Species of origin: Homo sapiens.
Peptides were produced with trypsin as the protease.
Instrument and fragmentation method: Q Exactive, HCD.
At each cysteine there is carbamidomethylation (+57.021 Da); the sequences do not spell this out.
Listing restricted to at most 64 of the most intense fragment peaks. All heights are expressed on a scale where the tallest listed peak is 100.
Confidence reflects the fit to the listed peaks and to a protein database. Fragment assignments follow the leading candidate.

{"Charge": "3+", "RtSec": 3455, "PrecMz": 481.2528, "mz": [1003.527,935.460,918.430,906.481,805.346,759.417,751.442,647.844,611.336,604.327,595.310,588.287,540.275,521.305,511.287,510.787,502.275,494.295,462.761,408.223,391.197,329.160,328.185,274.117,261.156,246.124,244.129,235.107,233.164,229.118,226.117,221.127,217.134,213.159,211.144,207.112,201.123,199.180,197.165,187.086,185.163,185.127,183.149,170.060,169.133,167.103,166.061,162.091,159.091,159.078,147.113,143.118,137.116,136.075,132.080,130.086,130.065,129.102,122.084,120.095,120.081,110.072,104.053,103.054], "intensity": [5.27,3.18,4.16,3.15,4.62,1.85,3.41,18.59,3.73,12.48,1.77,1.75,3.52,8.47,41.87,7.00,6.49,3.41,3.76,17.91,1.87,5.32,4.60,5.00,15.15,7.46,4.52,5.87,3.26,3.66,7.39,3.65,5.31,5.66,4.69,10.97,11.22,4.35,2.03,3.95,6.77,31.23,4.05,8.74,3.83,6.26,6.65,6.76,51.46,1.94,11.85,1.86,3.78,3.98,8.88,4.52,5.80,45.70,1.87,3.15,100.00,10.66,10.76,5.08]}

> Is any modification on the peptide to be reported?
Yes. Modification(s): a heavy SILAC label on R6 and a heavy SILAC label on R11.

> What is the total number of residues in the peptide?
The peptide has 11 residues.

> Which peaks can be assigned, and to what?
y1 +R(+10): 185.13
y5: 611.34
y7 2+ +FR(+10): 462.76
y8 2+ +P: 511.29
y9 2+ +W: 604.33
y10 2+ +S: 647.84
b2 +FS: 235.11
a2: 207.11
internal VT: 201.12
internal SW-CO: 246.12
internal SW: 274.12
internal PFR(+10)E: 540.28
F immonium: 120.08
W immonium: 159.09

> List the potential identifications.
FSWPFR(+10)EPVTR(+10) [0.98]

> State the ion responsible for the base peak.
The peak at m/z 120.081 comes from F immonium, that is, the immonium ion of phenylalanine.

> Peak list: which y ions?
y1, y5, y7, y8, y9 and y10.

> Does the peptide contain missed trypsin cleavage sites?
Missed cleavages: none.

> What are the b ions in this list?
b2.